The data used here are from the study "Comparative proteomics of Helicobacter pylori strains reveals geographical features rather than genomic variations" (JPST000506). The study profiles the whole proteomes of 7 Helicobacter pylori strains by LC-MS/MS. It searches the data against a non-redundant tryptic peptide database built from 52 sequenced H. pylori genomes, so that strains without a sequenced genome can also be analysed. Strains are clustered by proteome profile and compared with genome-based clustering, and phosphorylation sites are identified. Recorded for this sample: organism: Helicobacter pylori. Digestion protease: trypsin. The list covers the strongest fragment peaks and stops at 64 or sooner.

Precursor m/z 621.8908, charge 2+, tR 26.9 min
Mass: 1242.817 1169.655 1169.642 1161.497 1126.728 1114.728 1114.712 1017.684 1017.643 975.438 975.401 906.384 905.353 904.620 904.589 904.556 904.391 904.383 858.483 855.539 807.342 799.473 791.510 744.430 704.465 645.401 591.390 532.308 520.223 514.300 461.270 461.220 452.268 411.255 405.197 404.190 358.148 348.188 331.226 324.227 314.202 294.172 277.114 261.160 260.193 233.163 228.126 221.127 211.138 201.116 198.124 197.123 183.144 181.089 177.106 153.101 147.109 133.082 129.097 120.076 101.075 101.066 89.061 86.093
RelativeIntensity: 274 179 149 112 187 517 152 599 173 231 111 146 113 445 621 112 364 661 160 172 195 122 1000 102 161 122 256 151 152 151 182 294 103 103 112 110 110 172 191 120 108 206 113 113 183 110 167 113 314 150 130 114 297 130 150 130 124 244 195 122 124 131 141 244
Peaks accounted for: 147.109 is y1+; 260.193 is y2+; 331.226 is y3+; 591.390 is y5+; 704.465 is y6+; 791.510 is y7+; 904.589 is y8+; 1017.684 is y9+; 1114.728 is y10+; 799.473 is b7+; 314.202 is y3-NH3+; 101.075 is a1+; 198.124 is a2+; 324.227 is int. PLI; 348.188 is int. SLF; 411.255 is int. PLIS; 461.270 is int. ISLF
ID: (cam)-APLISLFIALK
ID confidence: fairly high
Alternatives: none found
Mods: carbamidomethylation on the N-terminus | Formula: C61H103N13O14 | Error: -6.2 ppm | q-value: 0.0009 | Neutral mass: 1241.767 Da | Order not shown by the fragments: none